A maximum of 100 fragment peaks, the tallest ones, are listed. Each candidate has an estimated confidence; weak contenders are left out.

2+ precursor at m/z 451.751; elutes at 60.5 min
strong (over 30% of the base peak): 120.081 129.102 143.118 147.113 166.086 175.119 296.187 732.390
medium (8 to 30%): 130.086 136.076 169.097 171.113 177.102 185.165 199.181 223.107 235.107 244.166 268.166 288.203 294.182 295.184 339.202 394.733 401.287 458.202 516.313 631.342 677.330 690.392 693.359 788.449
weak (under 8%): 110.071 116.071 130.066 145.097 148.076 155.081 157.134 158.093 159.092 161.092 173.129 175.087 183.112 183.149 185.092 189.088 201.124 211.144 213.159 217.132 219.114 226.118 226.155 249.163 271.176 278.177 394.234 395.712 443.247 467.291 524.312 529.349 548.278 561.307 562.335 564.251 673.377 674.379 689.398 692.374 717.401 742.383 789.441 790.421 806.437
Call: GLTDDILR 99%
Mods: none | Bond coverage: 6 of 7 | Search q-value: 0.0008 | Measured neutral mass: 901.487 Da
Annotation: 143.118 (a2); 158.093 (y1-NH3); 171.113 (b2); 175.119 (y1); 244.166 (a3); 271.176 (y2-NH3); 288.203 (y2); 401.287 (y3); 516.313 (y4); 631.342 (y5); 732.390 (y6)

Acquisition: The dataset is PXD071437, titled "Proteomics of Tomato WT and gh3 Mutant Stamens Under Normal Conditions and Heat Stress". The sample is from Solanum lycopersicum. Conditions of this sample: strain: Micro-Tom; material: stamens from 10 mm floral buds. For digestion, trypsin was used. For these measurements the instrument was Q Exactive.